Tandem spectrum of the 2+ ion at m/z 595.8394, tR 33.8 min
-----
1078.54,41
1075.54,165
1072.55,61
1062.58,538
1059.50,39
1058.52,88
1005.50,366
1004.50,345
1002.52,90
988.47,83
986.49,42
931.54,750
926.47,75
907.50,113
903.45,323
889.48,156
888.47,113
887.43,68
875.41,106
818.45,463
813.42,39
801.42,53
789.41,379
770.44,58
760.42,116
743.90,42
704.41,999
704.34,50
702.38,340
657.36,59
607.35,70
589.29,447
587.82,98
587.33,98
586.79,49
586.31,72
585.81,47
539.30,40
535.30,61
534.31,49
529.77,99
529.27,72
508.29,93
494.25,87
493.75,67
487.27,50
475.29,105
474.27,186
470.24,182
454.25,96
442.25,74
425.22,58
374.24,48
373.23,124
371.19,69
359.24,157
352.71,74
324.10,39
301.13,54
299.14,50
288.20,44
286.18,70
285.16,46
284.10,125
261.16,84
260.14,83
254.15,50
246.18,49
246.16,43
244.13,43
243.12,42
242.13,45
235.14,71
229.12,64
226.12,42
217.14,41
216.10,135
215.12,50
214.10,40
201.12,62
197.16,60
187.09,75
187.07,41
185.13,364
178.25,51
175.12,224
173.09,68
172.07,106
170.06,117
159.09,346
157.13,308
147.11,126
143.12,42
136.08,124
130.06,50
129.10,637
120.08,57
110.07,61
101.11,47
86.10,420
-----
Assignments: 175.12: y1, 288.20: y2, 508.29: y4, 607.35: y5, 704.41: y6, 352.71: y6++, 818.45: y7, 931.54: y8, 1062.58: y9, 260.14: b2, 373.23: b3, 487.27: b4, 801.42: y7-NH3, 242.13: b2-H2O, 243.12: b2-NH3, 470.24: b4-NH3, 101.11: a1, 587.33: p-NH3++, 254.15: PVG internal, 86.10: imm L/I, 136.08: imm Y
Peptide call: KMLNPVGYLR [secure]
Mods: none; Chemical formula: C54H91N15O13S; Mass error: +0.1 ppm; Bonds covered: 8 of 9; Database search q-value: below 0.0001; Measured neutral mass: 1189.664 Da
Probably mixed in: WNGAGDITLNK [z=2] - 147.11: y1, 261.16: y2, 301.13: b2, 374.24: y3, 475.29: y4, 760.42: y7, 888.47: y9, 1002.52: y10

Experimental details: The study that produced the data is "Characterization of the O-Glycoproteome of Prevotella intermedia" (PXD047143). Organism(s): Prevotella intermedia ATCC 25611 = DSM 20706. Sample details: strain: ATCC 25611. The proteins had been digested by trypsin. Tandem mass spectra were obtained on Orbitrap Fusion Lumos.